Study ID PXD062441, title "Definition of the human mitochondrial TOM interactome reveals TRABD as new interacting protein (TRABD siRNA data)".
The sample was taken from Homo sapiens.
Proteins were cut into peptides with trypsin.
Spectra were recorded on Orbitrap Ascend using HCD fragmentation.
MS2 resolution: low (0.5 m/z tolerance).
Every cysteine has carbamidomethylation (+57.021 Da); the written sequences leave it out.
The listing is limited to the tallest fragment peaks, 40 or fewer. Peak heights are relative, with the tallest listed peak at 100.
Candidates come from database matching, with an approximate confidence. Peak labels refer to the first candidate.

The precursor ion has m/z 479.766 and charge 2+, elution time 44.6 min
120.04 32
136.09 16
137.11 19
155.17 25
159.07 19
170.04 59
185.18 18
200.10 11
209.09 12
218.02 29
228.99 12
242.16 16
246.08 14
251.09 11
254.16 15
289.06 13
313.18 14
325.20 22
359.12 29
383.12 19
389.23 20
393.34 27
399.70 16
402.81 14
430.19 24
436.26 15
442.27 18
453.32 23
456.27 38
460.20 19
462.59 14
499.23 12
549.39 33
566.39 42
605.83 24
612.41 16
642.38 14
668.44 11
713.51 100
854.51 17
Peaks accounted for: y1 at 155.17, y2 at 254.16, y3 at 325.20, y4 at 453.32, y5 at 566.39, y6 at 713.51, b2 at 246.08, b3 at 393.34, y1-H2O at 137.11, y4-NH3 at 436.26, y5-NH3 at 549.39, immonium F at 120.04
Proposed sequence: NMFLQAVK[Label:13C(6)15N(2)] 0.99
Mods: a heavy SILAC label on K8; Formula: C37[13C]6H71N9[15N]2O11S; Calculated monoisotopic mass: 957.5197 Da; Explained intensity: 41%; Bond coverage: 6 of 7; Species: Homo sapiens; Order not shown by the fragments: N1-M2